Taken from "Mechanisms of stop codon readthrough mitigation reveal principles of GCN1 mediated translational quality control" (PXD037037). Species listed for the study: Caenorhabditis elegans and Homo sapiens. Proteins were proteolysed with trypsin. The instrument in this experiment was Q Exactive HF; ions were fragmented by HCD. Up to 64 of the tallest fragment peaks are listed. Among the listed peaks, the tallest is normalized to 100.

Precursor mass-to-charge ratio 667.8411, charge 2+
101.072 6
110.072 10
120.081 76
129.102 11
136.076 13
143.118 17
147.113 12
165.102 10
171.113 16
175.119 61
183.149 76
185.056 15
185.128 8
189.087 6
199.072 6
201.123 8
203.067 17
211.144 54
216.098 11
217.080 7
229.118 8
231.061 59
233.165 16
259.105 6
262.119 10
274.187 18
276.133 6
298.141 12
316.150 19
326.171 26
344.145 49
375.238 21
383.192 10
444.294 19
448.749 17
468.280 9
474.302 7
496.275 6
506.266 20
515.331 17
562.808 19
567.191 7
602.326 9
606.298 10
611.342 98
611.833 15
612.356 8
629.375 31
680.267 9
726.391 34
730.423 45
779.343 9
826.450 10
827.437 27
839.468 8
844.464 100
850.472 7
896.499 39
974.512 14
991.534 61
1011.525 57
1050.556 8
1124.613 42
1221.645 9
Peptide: DDLFNTNAGIVR
Estimated probability: 99%
Not ruled out: n/a
Calculated mass: 1333.6626 Da
Cleavages seen: 9 of 11
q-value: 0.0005
From protein: Malate dehydrogenase, mitochondrial (mdh-2, O02640)
Location: 115-126
Measured neutral mass: 1333.668 Da
Order not fixed by the main ion series: G9-I10
Peak assignments: 120.081 is immonium F, 143.118 is int. GI-28, 171.113 is int. GI, 175.119 is y1, 201.123 is int. DL-28, 203.067 is a2, 216.098 is int. NT, 229.118 is int. DL, 231.061 is b2, 262.119 is int. FN, 274.187 is y2, 316.150 is a3, 344.145 is b3, 444.294 is y4, 496.275 is y9^2, 515.331 is y5, 629.375 is y6, 730.423 is y7, 826.450 is y8-18, 827.437 is y8-17, 844.464 is y8, 974.512 is y9-17, 991.534 is y9
Probable second peptide in the scan: LPLDGIDHVSIR, 2+, precursor 667.88. Ions: 211.144 is b2, 375.238 is y3, 474.302 is y4, 726.391 is y6, 896.499 is y8, 1011.525 is y9, 1124.613 is y10